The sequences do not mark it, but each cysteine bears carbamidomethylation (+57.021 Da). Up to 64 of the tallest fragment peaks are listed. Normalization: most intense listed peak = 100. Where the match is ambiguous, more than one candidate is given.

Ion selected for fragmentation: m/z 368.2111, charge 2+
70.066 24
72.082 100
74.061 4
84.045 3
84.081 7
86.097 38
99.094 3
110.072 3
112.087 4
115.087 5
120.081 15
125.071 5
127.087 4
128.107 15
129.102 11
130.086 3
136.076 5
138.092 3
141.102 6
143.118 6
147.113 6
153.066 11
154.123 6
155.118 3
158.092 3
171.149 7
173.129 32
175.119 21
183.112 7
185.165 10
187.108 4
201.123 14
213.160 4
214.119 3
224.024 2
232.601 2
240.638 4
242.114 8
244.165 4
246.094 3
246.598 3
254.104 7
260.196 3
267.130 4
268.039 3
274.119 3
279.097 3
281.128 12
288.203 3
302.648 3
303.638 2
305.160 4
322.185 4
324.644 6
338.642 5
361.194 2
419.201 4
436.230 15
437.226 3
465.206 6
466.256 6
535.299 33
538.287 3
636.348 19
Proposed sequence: VLSGFGR
Confidence: 75%
Lower-ranked matches: none of these [25%]
What each peak is: 175.119 is y(1); 436.230 is y(4); 636.348 is y(6); 213.160 is b(2); 158.092 is y(1)-NH3; 419.201 is y(4)-NH3; 185.165 is a(2); 173.129 is internal LS-CO; 183.112 is internal LS-H2O; 201.123 is internal LS; 72.082 is imm(V); 86.097 is imm(L/I); 112.087 is imm(R-NH3); 120.081 is imm(F)

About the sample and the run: Organism(s): Frankia alni ACN14a. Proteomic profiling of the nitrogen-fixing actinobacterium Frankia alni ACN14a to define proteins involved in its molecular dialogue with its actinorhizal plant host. Digestion of the proteins employed trypsin. The peptides were measured on Q Exactive.